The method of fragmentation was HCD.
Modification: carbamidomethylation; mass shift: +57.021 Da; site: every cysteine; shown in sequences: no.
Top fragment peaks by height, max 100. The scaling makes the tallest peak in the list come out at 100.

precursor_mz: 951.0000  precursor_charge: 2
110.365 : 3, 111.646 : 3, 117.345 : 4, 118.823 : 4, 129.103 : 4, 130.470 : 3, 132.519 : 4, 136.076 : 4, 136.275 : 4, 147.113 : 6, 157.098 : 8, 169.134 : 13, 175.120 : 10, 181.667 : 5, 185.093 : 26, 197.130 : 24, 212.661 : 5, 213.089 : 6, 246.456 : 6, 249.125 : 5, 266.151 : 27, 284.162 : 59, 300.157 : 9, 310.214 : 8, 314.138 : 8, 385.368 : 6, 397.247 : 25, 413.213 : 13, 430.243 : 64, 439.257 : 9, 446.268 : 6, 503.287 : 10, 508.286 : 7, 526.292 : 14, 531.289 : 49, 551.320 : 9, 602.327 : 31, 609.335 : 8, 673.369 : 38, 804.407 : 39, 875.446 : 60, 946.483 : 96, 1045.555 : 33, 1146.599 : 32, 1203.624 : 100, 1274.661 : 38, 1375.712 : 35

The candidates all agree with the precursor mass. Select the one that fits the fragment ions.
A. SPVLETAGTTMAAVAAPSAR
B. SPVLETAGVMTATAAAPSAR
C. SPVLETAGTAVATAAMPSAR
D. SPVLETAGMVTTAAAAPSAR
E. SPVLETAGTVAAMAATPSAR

Select E (SPVLETAGTVAAMAATPSAR). Matched b and y ions: 11 for A, 10 for B, 13 for C, 11 for D and 17 for E.

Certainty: 99%
Fragment assignments:
m/z 1203.624: y13+
m/z 946.483: y10+
m/z 430.243: y4+
m/z 875.446: y9+
m/z 284.162: b3+
m/z 531.289: y5+
m/z 804.407: y8+
m/z 673.369: y7+
m/z 1274.661: y14+
m/z 1375.712: y15+
m/z 1045.555: y11+
m/z 1146.599: y12+
m/z 602.327: y6+
m/z 266.151: b3-H2O+
m/z 185.093: b2+
m/z 397.247: b4+
m/z 197.130: int(PV)
m/z 526.292: b5+
m/z 169.134: int(PV-CO)
m/z 413.213: y4-NH3+
m/z 175.120: y1+
m/z 439.257: int(PVLE)
m/z 310.214: int(PVL)
m/z 157.098: a2+
m/z 609.335: b6-H2O+
m/z 508.286: b5-H2O+